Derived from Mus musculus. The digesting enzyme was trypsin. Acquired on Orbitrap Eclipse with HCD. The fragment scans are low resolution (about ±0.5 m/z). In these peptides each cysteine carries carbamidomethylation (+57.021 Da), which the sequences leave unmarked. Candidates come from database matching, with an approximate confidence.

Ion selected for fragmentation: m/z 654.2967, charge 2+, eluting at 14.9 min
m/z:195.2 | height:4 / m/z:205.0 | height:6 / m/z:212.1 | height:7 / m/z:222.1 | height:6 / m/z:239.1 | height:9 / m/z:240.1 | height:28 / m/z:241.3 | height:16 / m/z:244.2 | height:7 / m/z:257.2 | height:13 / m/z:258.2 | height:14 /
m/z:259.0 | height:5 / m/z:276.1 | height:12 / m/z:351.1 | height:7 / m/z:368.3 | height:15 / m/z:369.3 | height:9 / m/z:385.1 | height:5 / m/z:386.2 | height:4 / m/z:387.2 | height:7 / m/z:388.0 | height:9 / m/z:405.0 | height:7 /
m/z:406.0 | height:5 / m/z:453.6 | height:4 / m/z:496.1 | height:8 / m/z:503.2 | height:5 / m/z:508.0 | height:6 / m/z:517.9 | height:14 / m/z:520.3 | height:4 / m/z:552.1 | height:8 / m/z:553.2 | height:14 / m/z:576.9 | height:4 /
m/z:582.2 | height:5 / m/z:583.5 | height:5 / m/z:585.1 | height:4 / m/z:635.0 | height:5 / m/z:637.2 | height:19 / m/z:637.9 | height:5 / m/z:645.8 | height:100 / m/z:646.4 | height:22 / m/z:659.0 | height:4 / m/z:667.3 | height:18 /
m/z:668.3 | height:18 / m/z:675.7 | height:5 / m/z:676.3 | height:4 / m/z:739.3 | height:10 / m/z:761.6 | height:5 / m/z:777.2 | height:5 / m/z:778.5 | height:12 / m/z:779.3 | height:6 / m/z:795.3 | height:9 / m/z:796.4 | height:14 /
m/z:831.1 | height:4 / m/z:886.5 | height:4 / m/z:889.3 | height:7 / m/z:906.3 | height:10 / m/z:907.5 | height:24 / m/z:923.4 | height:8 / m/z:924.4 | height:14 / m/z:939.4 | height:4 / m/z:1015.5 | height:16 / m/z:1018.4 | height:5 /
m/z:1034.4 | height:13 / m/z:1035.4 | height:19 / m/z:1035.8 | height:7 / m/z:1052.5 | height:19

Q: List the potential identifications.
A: QQQQQDFEEK (0.99)

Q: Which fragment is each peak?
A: b2-NH3 240.1; y5 667.3; b8-NH3 1015.5; b3-NH3 368.3; y2-H2O 258.2; y8-NH3 1034.4; b2 257.2; y2 276.1; y7-NH3 906.3; b6-NH3 739.3; y6 795.3; b2-H2O 239.1; y4 552.1; b4-NH3 496.1; y7 923.4; y3 405.0; y3-H2O 387.2; b3 385.1; b7-NH3 886.5

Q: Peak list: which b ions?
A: b2 and b3.

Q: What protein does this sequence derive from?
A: Rab GTPase-binding effector protein 2 (Rabep2, Q91WG2), residues 96 to 105.

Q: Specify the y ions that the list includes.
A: y2, y3, y4, y5, y6 and y7.

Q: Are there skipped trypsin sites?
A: Missed sites: 0.